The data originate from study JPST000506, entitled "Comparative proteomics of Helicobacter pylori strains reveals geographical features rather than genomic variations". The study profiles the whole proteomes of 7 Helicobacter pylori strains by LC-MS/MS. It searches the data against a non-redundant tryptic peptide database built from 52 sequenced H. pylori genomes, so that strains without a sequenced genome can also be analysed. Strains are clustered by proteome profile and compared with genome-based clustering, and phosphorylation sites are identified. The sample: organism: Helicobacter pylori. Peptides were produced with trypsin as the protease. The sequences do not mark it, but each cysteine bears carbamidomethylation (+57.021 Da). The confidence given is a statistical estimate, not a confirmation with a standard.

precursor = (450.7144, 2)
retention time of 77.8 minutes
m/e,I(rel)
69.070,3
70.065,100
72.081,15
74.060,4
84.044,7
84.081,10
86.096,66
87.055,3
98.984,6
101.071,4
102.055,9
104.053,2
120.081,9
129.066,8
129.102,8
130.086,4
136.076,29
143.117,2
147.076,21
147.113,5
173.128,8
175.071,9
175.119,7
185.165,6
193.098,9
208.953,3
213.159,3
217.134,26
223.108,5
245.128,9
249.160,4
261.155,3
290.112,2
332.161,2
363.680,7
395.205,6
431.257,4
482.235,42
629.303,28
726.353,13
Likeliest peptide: SSPFSYGR
Chance of being right: 0.98
Other possibilities: none found
Chemical formula: C40H57N11O13; Theoretical neutral mass: 899.4137 Da; Intensity explained: 60%; Neutral mass: 899.414 Da; Termini: one end was not made by the enzyme; Residues whose order the peaks leave open: Y6-G7
Fragment annotation: 70.07: P immonium | 482.24: y4+ | 136.08: Y immonium | 629.30: y5+ | 217.13: int PF-CO | 147.08: a2+ | 726.35: y6+ | 120.08: F immonium | 245.13: int PF | 175.07: b2+ | 175.12: y1+ | 363.68: y6++ | 395.21: y3+ | 332.16: int SPF